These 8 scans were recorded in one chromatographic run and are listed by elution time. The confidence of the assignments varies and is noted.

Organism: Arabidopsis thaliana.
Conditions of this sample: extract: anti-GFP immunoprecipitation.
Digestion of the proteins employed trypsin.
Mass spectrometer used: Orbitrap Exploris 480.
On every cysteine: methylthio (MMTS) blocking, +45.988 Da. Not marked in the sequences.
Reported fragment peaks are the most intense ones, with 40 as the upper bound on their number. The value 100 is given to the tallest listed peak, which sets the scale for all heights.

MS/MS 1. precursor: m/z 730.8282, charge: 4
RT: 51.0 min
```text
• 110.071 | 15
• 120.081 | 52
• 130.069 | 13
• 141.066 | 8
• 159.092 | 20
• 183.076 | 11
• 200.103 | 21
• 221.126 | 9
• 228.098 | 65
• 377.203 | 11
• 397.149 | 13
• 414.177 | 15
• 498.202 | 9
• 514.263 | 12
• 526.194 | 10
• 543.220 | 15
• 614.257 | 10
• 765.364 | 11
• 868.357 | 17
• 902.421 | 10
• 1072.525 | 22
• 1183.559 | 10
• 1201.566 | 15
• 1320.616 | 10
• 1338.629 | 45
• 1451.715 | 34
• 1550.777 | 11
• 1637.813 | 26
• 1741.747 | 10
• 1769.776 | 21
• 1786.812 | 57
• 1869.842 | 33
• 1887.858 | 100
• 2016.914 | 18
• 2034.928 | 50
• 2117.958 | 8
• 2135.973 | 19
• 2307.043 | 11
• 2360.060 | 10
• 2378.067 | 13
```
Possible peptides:
- (+26.02)-SNWEAGNTFTCSVLHEGLHNHHTEK (confidence 0.85)
- other (confidence 0.15)
Peak identities:
```text
• 110.071 | 15 imm(H)
• 120.081 | 52 imm(F)
• 130.069 | 13 y2-NH3++
• 141.066 | 8 unknown
• 159.092 | 20 imm(W)
• 183.076 | 11 unknown
• 200.103 | 21 a2
• 221.126 | 9 unknown
• 228.098 | 65 b2
• 377.203 | 11 y3
• 397.149 | 13 b3-NH3
• 414.177 | 15 b3
• 498.202 | 9 unknown
• 514.263 | 12 y4
• 526.194 | 10 b4-NH3
• 543.220 | 15 b4
• 614.257 | 10 b5
• 765.364 | 11 y6
• 868.357 | 17 b8-H2O
• 902.421 | 10 y7
• 1072.525 | 22 y9
• 1183.559 | 10 y10-H2O
• 1201.566 | 15 y10
• 1320.616 | 10 y11-H2O
• 1338.629 | 45 y11
• 1451.715 | 34 y12
• 1550.777 | 11 y13
• 1637.813 | 26 y14
• 1741.747 | 10 unknown
• 1769.776 | 21 y15-NH3
• 1786.812 | 57 y15
• 1869.842 | 33 y16-H2O
• 1887.858 | 100 y16
• 2016.914 | 18 y17-H2O
• 2034.928 | 50 y17
• 2117.958 | 8 y18-H2O
• 2135.973 | 19 y18
• 2307.043 | 11 y20
• 2360.060 | 10 y21-H2O
• 2378.067 | 13 y21
```

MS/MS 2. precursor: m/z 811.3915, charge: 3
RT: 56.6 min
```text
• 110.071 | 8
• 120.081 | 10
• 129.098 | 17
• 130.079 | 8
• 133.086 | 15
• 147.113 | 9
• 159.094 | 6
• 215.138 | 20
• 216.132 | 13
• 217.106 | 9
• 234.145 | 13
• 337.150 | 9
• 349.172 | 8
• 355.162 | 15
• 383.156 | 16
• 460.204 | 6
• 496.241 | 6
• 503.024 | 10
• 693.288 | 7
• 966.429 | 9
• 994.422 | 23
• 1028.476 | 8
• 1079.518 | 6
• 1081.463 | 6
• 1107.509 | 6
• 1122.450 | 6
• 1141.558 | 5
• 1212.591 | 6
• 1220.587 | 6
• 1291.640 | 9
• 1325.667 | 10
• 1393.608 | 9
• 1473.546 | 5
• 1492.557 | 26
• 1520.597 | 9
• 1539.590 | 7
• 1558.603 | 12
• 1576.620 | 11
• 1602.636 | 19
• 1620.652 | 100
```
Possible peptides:
- TN(+0.98)DGKPENHILAIEFDTFQNK (confidence 0.50)
- TNDGKPEN(+0.98)HILAIEFDTFQNK (confidence 0.35)
- other (confidence 0.15)
The doubt is over which residue is modified.
Peak identities for the first candidate:
```text
• 110.071 | 8 imm(H)
• 120.081 | 10 imm(F)
• 129.098 | 17 unknown
• 130.079 | 8 unknown
• 133.086 | 15 unknown
• 147.113 | 9 y1
• 159.094 | 6 unknown
• 215.138 | 20 unknown
• 216.132 | 13 unknown
• 217.106 | 9 unknown
• 234.145 | 13 unknown
• 337.150 | 9 unknown
• 349.172 | 8 unknown
• 355.162 | 15 unknown
• 383.156 | 16 unknown
• 460.204 | 6 unknown
• 496.241 | 6 unknown
• 503.024 | 10 unknown
• 693.288 | 7 unknown
• 966.429 | 9 a9
• 994.422 | 23 b9
• 1028.476 | 8 y8
• 1079.518 | 6 a10
• 1081.463 | 6 unknown
• 1107.509 | 6 b10
• 1122.450 | 6 unknown
• 1141.558 | 5 y9
• 1212.591 | 6 y10
• 1220.587 | 6 b11
• 1291.640 | 9 b12
• 1325.667 | 10 y11
• 1393.608 | 9 unknown
• 1473.546 | 5 unknown
• 1492.557 | 26 unknown
• 1520.597 | 9 unknown
• 1539.590 | 7 unknown
• 1558.603 | 12 unknown
• 1576.620 | 11 unknown
• 1602.636 | 19 unknown
• 1620.652 | 100 unknown
```

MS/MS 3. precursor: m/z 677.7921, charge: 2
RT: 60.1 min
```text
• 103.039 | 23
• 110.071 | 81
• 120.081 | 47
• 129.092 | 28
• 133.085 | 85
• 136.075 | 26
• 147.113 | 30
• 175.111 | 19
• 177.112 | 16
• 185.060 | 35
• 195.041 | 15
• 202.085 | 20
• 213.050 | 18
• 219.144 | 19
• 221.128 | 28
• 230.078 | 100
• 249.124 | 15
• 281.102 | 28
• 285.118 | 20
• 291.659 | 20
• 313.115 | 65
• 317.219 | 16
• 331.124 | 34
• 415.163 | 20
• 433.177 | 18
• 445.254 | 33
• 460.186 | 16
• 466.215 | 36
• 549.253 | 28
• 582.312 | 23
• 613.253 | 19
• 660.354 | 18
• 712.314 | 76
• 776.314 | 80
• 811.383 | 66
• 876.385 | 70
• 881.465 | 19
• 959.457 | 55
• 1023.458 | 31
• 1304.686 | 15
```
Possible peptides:
- DNTFVYM(+15.99)CGLK at M+2 (confidence 0.99)
Peak identities:
```text
• 103.039 | 23 unknown
• 110.071 | 81 unknown
• 120.081 | 47 imm(F)
• 129.092 | 28 unknown
• 133.085 | 85 unknown
• 136.075 | 26 imm(Y)
• 147.113 | 30 y1
• 175.111 | 19 unknown
• 177.112 | 16 unknown
• 185.060 | 35 unknown
• 195.041 | 15 unknown
• 202.085 | 20 a2
• 213.050 | 18 b2-NH3
• 219.144 | 19 unknown
• 221.128 | 28 unknown
• 230.078 | 100 b2
• 249.124 | 15 unknown
• 281.102 | 28 unknown
• 285.118 | 20 unknown
• 291.659 | 20 unknown
• 313.115 | 65 b3-H2O
• 317.219 | 16 y3
• 331.124 | 34 b3
• 415.163 | 20 unknown
• 433.177 | 18 unknown
• 445.254 | 33 unknown
• 460.186 | 16 b4-H2O
• 466.215 | 36 y4
• 549.253 | 28 y5-CH4SO
• 582.312 | 23 unknown
• 613.253 | 19 y5
• 660.354 | 18 unknown
• 712.314 | 76 y6-CH4SO
• 776.314 | 80 y6
• 811.383 | 66 y7-CH4SO
• 876.385 | 70 unknown
• 881.465 | 19 unknown
• 959.457 | 55 unknown
• 1023.458 | 31 unknown
• 1304.686 | 15 unknown
```

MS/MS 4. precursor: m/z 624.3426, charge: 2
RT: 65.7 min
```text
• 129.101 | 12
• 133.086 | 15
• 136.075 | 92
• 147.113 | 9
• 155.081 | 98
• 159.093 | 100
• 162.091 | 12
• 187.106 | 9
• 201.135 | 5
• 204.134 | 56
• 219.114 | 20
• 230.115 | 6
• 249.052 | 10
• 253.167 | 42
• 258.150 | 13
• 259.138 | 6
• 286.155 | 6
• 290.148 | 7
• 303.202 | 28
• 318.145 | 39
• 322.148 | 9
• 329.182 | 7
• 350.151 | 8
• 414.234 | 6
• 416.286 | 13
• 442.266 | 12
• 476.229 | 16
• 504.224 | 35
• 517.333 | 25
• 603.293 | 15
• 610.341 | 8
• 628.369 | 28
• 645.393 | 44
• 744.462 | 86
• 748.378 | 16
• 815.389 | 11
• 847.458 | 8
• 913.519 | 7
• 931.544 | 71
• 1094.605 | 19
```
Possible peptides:
- (+26.02)-AGYWVQTLVGK (confidence 0.90)
Peak identities:
```text
• 129.101 | 12 y1-H2O
• 133.086 | 15 unknown
• 136.075 | 92 imm(Y)
• 147.113 | 9 y1
• 155.081 | 98 b2
• 159.093 | 100 imm(W)
• 162.091 | 12 unknown
• 187.106 | 9 y2-NH3
• 201.135 | 5 unknown
• 204.134 | 56 y2
• 219.114 | 20 unknown
• 230.115 | 6 QT internal
• 249.052 | 10 unknown
• 253.167 | 42 unknown
• 258.150 | 13 unknown
• 259.138 | 6 unknown
• 286.155 | 6 WV internal
• 290.148 | 7 a3
• 303.202 | 28 y3
• 318.145 | 39 b3
• 322.148 | 9 unknown
• 329.182 | 7 VQT internal
• 350.151 | 8 YW internal
• 414.234 | 6 unknown
• 416.286 | 13 y4
• 442.266 | 12 VQTL internal
• 476.229 | 16 a4
• 504.224 | 35 b4
• 517.333 | 25 y5
• 603.293 | 15 b5
• 610.341 | 8 unknown
• 628.369 | 28 y6-NH3
• 645.393 | 44 y6
• 744.462 | 86 y7
• 748.378 | 16 unknown
• 815.389 | 11 unknown
• 847.458 | 8 unknown
• 913.519 | 7 y8-NH3
• 931.544 | 71 unknown
• 1094.605 | 19 unknown
```

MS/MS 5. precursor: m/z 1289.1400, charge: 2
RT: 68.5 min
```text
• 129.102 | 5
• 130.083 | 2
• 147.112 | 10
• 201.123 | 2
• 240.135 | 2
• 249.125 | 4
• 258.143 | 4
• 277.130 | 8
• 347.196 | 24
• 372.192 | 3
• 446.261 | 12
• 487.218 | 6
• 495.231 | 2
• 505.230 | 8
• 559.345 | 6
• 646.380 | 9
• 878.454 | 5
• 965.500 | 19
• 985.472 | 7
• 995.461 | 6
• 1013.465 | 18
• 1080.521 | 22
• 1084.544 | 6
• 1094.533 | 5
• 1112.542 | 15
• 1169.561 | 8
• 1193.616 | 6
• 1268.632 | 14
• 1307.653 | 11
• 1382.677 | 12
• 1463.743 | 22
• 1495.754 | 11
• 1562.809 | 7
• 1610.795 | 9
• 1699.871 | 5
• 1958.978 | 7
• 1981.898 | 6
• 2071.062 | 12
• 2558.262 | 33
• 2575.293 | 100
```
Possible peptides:
- EFLDISGNHVGVNIN(+0.98)SMTSLVAEK at M+2 (confidence 0.90)
Peak identities:
```text
• 129.102 | 5 y1-H2O
• 130.083 | 2 unknown
• 147.112 | 10 y1
• 201.123 | 2 IS internal
• 240.135 | 2 unknown
• 249.125 | 4 a2
• 258.143 | 4 y2-H2O
• 277.130 | 8 unknown
• 347.196 | 24 y3
• 372.192 | 3 b3-H2O
• 446.261 | 12 y4
• 487.218 | 6 b4-H2O
• 495.231 | 2 unknown
• 505.230 | 8 b4
• 559.345 | 6 y5
• 646.380 | 9 y6
• 878.454 | 5 y8
• 965.500 | 19 y9
• 985.472 | 7 a9
• 995.461 | 6 b9-H2O
• 1013.465 | 18 b9
• 1080.521 | 22 y10
• 1084.544 | 6 y21-H2O++
• 1094.533 | 5 b10-H2O
• 1112.542 | 15 b10
• 1169.561 | 8 b11
• 1193.616 | 6 y11
• 1268.632 | 14 b12
• 1307.653 | 11 y12
• 1382.677 | 12 b13
• 1463.743 | 22 y14
• 1495.754 | 11 b14
• 1562.809 | 7 y15
• 1610.795 | 9 b15
• 1699.871 | 5 y16
• 1958.978 | 7 unknown
• 1981.898 | 6 unknown
• 2071.062 | 12 y20
• 2558.262 | 33 unknown
• 2575.293 | 100 unknown
```

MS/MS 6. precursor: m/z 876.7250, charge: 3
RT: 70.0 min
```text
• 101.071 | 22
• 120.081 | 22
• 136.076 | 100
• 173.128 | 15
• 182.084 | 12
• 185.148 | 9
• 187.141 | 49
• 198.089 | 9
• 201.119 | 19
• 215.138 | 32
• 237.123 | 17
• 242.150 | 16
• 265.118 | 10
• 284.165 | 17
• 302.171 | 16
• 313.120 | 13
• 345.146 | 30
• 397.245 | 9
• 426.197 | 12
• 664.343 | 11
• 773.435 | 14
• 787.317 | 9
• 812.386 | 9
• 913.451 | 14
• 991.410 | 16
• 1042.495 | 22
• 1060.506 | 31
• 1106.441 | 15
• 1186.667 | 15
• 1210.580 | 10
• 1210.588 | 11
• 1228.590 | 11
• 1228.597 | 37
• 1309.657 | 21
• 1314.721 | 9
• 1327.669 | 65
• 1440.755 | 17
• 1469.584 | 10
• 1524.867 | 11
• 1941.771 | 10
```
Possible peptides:
- TLISSAITNQETCLDGFSHDDADK at M+1 (confidence 0.85)
- other (confidence 0.15)
Peak identities:
```text
• 101.071 | 22 imm(Q)
• 120.081 | 22 imm(F)
• 136.076 | 100 unknown
• 173.128 | 15 unknown
• 182.084 | 12 unknown
• 185.148 | 9 unknown
• 187.141 | 49 a2
• 198.089 | 9 unknown
• 201.119 | 19 unknown
• 215.138 | 32 b2
• 237.123 | 17 unknown
• 242.150 | 16 unknown
• 265.118 | 10 unknown
• 284.165 | 17 unknown
• 302.171 | 16 unknown
• 313.120 | 13 unknown
• 345.146 | 30 unknown
• 397.245 | 9 b4-H2O
• 426.197 | 12 unknown
• 664.343 | 11 unknown
• 773.435 | 14 unknown
• 787.317 | 9 y7
• 812.386 | 9 unknown
• 913.451 | 14 unknown
• 991.410 | 16 y9
• 1042.495 | 22 unknown
• 1060.506 | 31 unknown
• 1106.441 | 15 y10
• 1186.667 | 15 unknown
• 1210.580 | 10 unknown
• 1210.588 | 11 unknown
• 1228.590 | 11 unknown
• 1228.597 | 37 unknown
• 1309.657 | 21 unknown
• 1314.721 | 9 unknown
• 1327.669 | 65 unknown
• 1440.755 | 17 unknown
• 1469.584 | 10 y13
• 1524.867 | 11 unknown
• 1941.771 | 10 y17
```

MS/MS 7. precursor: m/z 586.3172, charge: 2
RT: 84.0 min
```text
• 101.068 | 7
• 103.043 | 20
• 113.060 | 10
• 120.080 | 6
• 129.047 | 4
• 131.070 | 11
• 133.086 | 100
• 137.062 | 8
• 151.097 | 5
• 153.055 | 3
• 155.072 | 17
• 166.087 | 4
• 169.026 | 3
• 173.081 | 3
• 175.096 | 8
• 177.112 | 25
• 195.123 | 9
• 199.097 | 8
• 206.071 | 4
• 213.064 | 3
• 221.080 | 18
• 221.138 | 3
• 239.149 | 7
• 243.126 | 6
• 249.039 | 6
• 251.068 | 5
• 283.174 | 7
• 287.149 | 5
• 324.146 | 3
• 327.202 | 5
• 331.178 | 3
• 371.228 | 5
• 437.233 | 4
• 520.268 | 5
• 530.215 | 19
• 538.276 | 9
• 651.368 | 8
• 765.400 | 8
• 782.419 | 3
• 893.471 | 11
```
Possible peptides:
- HWITINQLF (confidence 0.90)
Peak identities:
```text
• 101.068 | 7 unknown
• 103.043 | 20 unknown
• 113.060 | 10 unknown
• 120.080 | 6 imm(F)
• 129.047 | 4 unknown
• 131.070 | 11 unknown
• 133.086 | 100 unknown
• 137.062 | 8 unknown
• 151.097 | 5 unknown
• 153.055 | 3 unknown
• 155.072 | 17 unknown
• 166.087 | 4 y1
• 169.026 | 3 unknown
• 173.081 | 3 unknown
• 175.096 | 8 unknown
• 177.112 | 25 unknown
• 195.123 | 9 unknown
• 199.097 | 8 unknown
• 206.071 | 4 unknown
• 213.064 | 3 unknown
• 221.080 | 18 unknown
• 221.138 | 3 unknown
• 239.149 | 7 unknown
• 243.126 | 6 unknown
• 249.039 | 6 unknown
• 251.068 | 5 unknown
• 283.174 | 7 unknown
• 287.149 | 5 unknown
• 324.146 | 3 b2
• 327.202 | 5 unknown
• 331.178 | 3 unknown
• 371.228 | 5 unknown
• 437.233 | 4 b3
• 520.268 | 5 b4-H2O
• 530.215 | 19 unknown
• 538.276 | 9 b4
• 651.368 | 8 b5
• 765.400 | 8 b6
• 782.419 | 3 unknown
• 893.471 | 11 b7
```

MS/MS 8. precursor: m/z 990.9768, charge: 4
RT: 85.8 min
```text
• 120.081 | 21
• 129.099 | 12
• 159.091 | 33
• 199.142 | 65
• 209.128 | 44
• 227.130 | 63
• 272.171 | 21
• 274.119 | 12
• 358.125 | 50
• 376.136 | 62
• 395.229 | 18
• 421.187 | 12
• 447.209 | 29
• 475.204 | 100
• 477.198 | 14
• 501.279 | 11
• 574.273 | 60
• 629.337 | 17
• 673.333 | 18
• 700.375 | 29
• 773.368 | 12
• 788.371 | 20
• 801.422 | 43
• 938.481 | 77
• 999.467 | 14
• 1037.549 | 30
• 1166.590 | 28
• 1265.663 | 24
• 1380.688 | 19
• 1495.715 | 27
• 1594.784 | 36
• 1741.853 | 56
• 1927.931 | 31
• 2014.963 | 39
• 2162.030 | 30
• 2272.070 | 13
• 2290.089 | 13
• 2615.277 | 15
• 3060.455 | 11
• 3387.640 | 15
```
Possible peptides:
- (+26.02)-VTCVVVDISKDDPEVQFSWFVDDVEVHTAQTQPR (confidence 0.90)
Peak identities:
```text
• 120.081 | 21 imm(F)
• 129.099 | 12 unknown
• 159.091 | 33 imm(W)
• 199.142 | 65 a2
• 209.128 | 44 b2-H2O
• 227.130 | 63 unknown
• 272.171 | 21 y2
• 274.119 | 12 SW internal
• 358.125 | 50 b3-H2O
• 376.136 | 62 b3
• 395.229 | 18 unknown
• 421.187 | 12 FSW internal
• 447.209 | 29 a4
• 475.204 | 100 b4
• 477.198 | 14 FVDD internal
• 501.279 | 11 y4
• 574.273 | 60 b5
• 629.337 | 17 y5
• 673.333 | 18 unknown
• 700.375 | 29 y6
• 773.368 | 12 unknown
• 788.371 | 20 b7
• 801.422 | 43 y7
• 938.481 | 77 y8
• 999.467 | 14 y17-NH3++
• 1037.549 | 30 y9
• 1166.590 | 28 y10
• 1265.663 | 24 y11
• 1380.688 | 19 y12
• 1495.715 | 27 y13
• 1594.784 | 36 y14
• 1741.853 | 56 y15
• 1927.931 | 31 y16
• 2014.963 | 39 y17
• 2162.030 | 30 y18
• 2272.070 | 13 y19-H2O
• 2290.089 | 13 y19
• 2615.277 | 15 y22
• 3060.455 | 11 y26
• 3387.640 | 15 y29
```